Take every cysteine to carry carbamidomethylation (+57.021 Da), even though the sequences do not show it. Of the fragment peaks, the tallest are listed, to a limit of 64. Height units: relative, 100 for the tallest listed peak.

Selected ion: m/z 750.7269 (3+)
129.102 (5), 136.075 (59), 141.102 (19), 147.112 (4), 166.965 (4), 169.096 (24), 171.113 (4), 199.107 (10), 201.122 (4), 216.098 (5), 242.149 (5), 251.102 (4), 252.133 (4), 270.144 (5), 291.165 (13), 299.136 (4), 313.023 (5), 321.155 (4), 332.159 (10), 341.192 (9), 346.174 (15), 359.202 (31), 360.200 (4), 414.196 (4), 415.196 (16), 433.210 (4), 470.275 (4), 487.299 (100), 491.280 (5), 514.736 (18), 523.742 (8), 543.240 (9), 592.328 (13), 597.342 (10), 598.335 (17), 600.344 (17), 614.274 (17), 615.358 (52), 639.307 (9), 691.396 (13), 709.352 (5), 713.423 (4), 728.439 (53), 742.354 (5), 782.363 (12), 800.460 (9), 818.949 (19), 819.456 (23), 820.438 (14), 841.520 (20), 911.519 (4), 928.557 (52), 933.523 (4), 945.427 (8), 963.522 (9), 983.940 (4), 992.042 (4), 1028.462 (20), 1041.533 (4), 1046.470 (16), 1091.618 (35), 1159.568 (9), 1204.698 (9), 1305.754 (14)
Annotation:
m/z 129.102: y(1)-H2O
m/z 136.075: Y immonium
m/z 141.102: a(2)
m/z 147.112: y(1)
m/z 169.096: b(2)
m/z 171.113: internal PT-CO
m/z 199.107: internal PT
m/z 201.122: internal SL
m/z 216.098: internal SQ
m/z 242.149: a(3)
m/z 251.102: internal YS
m/z 252.133: b(3)-H2O
m/z 270.144: b(3)
m/z 332.159: internal PAY
m/z 341.192: internal PSR
m/z 414.196: internal PTSQ
m/z 433.210: internal PAYT
m/z 470.275: y(4)-NH3
m/z 487.299: y(4)
m/z 543.240: internal PTSQE
m/z 597.342: y(5)-H2O
m/z 598.335: y(5)-NH3
m/z 614.274: b(6)
m/z 615.358: y(5)
m/z 709.352: internal PAYTLY
m/z 728.439: y(6)
m/z 782.363: b(8)
m/z 818.949: y(14)^2
m/z 819.456: y(14)^2+i
m/z 841.520: y(7)
m/z 911.519: y(8)-NH3
m/z 928.557: y(8)
m/z 945.427: b(9)
m/z 1028.462: b(10)-H2O
m/z 1041.533: y(18)^2
m/z 1046.470: b(10)
m/z 1091.618: y(9)
m/z 1159.568: b(11)
m/z 1204.698: y(10)
m/z 1305.754: y(11)
Candidate sequences:
* APTSQEPAYTLYSLIQPSRK (prob. 99%)
Elemental formula: C101H160N26O32
Error: -4.6 ppm
Explained intensity: 75%
Cleavages seen: 13 of 19
Protein match: Natural killer cell receptor 2B4 (CD244, Q9BZW8)
Position in protein: 306-325
Species: Homo sapiens
Neutral mass: 2249.159 Da
Order not fixed by the main ion series: A1-P2, S4-E6, P7-A8, P17-R19

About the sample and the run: The sample was prepared from Homo sapiens. Fragmentation type: HCD.